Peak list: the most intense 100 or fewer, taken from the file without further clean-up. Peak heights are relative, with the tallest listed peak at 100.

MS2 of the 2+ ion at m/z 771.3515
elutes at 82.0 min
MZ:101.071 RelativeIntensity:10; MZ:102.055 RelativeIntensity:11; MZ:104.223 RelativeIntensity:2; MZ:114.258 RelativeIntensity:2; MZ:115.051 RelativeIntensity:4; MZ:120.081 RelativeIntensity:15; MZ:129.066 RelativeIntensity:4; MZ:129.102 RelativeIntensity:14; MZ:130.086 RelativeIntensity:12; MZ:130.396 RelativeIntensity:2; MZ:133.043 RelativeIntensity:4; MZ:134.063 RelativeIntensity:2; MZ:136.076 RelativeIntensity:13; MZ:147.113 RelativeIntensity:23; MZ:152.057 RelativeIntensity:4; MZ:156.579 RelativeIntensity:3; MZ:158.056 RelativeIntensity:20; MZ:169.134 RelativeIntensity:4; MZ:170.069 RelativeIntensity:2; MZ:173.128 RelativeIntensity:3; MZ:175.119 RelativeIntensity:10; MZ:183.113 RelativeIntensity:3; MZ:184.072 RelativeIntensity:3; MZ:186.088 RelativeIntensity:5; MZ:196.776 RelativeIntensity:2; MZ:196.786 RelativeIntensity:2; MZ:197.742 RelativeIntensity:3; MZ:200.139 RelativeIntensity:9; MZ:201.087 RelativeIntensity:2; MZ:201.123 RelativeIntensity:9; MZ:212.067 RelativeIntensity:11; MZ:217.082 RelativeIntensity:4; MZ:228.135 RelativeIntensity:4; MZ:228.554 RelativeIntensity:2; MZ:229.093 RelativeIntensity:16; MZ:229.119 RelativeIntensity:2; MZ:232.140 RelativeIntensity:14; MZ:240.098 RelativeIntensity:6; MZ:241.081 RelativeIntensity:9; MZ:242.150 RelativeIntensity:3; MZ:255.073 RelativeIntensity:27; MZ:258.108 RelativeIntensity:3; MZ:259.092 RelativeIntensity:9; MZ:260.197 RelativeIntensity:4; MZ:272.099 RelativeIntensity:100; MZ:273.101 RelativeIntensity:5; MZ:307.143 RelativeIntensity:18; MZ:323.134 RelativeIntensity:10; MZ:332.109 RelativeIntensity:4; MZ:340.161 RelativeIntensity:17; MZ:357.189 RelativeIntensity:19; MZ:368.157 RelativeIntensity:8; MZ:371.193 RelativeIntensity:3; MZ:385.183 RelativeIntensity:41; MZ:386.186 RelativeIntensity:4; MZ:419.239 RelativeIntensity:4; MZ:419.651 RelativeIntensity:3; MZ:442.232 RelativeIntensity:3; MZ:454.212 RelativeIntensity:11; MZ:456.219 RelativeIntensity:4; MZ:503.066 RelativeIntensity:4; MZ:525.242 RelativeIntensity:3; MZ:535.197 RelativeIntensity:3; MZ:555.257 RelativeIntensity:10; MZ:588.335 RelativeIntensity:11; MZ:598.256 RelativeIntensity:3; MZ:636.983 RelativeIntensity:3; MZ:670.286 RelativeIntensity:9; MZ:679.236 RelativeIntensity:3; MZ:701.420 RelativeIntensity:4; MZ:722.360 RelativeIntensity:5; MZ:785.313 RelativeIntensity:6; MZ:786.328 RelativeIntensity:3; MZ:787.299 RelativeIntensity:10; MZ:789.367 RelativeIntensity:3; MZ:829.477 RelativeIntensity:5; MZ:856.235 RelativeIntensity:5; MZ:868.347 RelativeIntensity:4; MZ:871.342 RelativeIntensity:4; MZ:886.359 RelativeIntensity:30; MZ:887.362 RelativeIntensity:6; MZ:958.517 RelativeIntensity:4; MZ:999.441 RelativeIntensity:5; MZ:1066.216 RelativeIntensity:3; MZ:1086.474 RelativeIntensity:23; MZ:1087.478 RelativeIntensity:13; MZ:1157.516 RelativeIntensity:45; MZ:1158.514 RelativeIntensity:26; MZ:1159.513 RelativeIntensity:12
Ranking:
- [Carbamyl]-NNIASITDDTFC[Carbamidomethyl]K | firm
Formula: C63H100N18O25S
Mass error: +3.7 ppm
Explained intensity: 66%
Protein match: Mimecan (OGN, P20774)
Location: 244-256
Measured neutral mass: 1540.688 Da
Annotation: 272.10 (b2); 1157.52 (y10); 385.18 (b3); 886.36 (y7); 255.07 (b2-NH3); 1158.51 (y10 M+1); 147.11 (y1); 1086.47 (y9); 158.06 (b1); 357.19 (a3); 307.14 (y2); 120.08 (imm(F)); 129.10 (y1-H2O); 1087.48 (y9 M+1); 130.09 (y1-NH3); 1159.51 (y10 M+2); 454.21 (y3); 555.26 (y4); 670.29 (y5); 201.12 (SI internal); 200.14 (NI-CO internal); 368.16 (b3-NH3); 887.36 (y7 M+1); 785.31 (y6); 999.44 (y8); 273.10 (b2 M+1); 217.08 (TD internal); 456.22 (b4); 133.04 (imm(C(cam))); 868.35 (y7-H2O); 332.11 (TDD internal); 228.14 (NI internal); 386.19 (b3 M+1); 173.13 (SI-CO internal); 525.24 (b5-H2O); 183.11 (SI-H2O internal)

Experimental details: The sample was obtained from Homo sapiens. Fragmentation mode: HCD.